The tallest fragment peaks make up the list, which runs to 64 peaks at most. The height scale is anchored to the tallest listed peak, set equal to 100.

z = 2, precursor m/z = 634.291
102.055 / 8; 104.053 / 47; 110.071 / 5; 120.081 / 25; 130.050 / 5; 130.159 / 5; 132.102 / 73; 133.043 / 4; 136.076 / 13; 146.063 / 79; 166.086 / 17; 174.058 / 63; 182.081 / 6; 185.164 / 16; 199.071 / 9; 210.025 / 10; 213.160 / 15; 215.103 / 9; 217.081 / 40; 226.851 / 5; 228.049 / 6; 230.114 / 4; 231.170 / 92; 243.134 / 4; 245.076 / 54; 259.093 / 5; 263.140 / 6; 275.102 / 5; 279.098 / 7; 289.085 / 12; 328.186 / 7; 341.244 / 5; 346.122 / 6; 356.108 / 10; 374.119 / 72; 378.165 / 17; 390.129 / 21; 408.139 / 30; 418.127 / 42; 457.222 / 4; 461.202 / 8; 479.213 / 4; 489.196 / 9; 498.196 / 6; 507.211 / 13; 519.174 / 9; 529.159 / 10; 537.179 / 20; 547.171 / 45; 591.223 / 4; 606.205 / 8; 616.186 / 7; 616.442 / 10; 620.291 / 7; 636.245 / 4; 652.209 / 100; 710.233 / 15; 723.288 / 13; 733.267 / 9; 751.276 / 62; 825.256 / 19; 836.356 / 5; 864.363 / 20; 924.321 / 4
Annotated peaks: 132.10 is y1 +L | 231.17 is y2 +V | 174.06 is b1 +[+42.0106]-M | 289.09 is b2 +D | 418.13 is b3 +E | 547.17 is b4 +E | 710.23 is b5 +Y | 825.26 is b6 +D | 924.32 is b7 +V | 213.16 is y2-H2O | 529.16 is b4-H2O | 146.06 is a1 | 390.13 is a3 | 519.17 is a4 | 215.10 is int. DV | 217.08 is int. DE-CO | 245.08 is int. DE | 259.09 is int. EE | 279.10 is int. YD | 328.19 is int. DVI | 356.11 is int. DEE-H2O | 374.12 is int. DEE | 378.17 is int. YDV | 408.14 is int. EYD | 507.21 is int. EYDV | 537.18 is int. DEEY | 102.06 is imm. E | 104.05 is imm. M | 136.08 is imm. Y
Top candidate: [+42.0106]-MDEEYDVIVL
Confidence: confident
Formula: C56H86N10O21S
Monoisotopic mass: 1266.5690 Da
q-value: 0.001
Organism: Homo sapiens
Measured neutral mass: 1266.567 Da
Residues the ladder does not order: none

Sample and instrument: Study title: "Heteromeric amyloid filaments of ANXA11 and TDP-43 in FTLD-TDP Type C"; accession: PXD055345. Biological source: Homo sapiens. Conditions of this sample: material: prefrontal cortex, sarkosyl-insoluble filament extract; clinical group: FTLD-TDP type C; extract: sarkosyl-insoluble, chymotrypsin digest; fraction: 1. The peptides result from digestion with chymotrypsin. Recorded with HCD fragmentation (instrument: Q Exactive Plus).